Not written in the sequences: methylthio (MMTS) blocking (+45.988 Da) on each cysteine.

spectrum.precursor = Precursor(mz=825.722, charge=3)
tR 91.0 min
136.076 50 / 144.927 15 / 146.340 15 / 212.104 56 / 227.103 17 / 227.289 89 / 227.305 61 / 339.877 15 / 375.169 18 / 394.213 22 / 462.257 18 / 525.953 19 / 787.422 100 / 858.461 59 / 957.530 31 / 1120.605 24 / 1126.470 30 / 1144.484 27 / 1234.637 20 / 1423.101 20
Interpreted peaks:
- y4, 462.257
- y7, 787.422
- y7++, 394.213
- y8, 858.461
- y9, 957.530
- y11, 1234.637
- b11, 1144.484
- b11-H2O, 1126.470
- internal PN, 212.104
- internal PE, 227.103
- internal PNY, 375.169
- imm. Y, 136.076
Suggested sequence: EDGLLHTACGTPNYVAPEVLSDK
Match probability: 0.90
Explained intensity: 64%
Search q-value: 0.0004
Observed mass: 2474.144 Da

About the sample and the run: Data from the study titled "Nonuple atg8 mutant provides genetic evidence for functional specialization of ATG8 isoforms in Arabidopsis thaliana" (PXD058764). Biological source: Arabidopsis thaliana. Recorded for this sample: strain: Col-0; material: seedlings, 7-day-old; extract: streptavidin pull-down of biotinylated proteins, on-bead trypsin digest. Digestion of the proteins employed trypsin. MS2 spectra: HCD, acquired on Orbitrap Exploris 480.